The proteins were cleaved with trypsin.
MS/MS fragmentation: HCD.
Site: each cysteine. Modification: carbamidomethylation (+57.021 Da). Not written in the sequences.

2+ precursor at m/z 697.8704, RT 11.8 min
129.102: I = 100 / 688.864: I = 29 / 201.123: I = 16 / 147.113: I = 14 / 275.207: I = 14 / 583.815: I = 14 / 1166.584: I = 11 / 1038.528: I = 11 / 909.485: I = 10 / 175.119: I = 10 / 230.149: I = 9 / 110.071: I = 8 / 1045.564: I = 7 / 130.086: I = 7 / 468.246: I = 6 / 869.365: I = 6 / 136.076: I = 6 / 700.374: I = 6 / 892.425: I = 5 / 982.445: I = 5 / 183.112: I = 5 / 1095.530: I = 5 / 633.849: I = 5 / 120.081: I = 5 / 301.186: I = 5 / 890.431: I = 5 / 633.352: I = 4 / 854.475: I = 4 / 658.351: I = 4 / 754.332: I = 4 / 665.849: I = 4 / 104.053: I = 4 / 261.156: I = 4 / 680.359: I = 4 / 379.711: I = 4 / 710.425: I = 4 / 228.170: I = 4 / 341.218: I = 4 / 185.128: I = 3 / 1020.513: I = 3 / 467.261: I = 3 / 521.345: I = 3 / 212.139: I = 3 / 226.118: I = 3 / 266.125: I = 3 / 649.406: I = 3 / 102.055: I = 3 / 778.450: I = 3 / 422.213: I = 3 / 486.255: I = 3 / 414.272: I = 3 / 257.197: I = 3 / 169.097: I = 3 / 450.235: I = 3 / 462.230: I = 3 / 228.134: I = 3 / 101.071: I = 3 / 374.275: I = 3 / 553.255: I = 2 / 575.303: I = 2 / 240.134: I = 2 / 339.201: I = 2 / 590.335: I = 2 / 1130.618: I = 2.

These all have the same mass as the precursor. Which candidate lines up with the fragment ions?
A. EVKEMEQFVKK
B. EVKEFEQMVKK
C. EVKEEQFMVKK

A - EVKEMEQFVKK.

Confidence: near certain, 99%
Assignments: 101.071 -> Imm-Q, 102.055 -> a1, 104.053 -> Imm-M, 120.081 -> Imm-F, 129.102 -> y1-H2O, 130.086 -> y1-NH3, 147.113 -> y1, 201.123 -> a2, 257.197 -> y2-H2O, 275.207 -> y2, 339.201 -> b3-H2O, 374.275 -> y3, 468.246 -> b4-H2O, 486.255 -> b4, 521.345 -> y4, 575.303 -> y9-NH3 2+, 583.815 -> y9 2+, 633.352 -> y10 2+, 633.849 -> y10 2+ M+1, 649.406 -> y5, 688.864 -> precursor-H2O 2+, 778.450 -> y6, 909.485 -> y7, 1020.513 -> y8-H2O, 1038.528 -> y8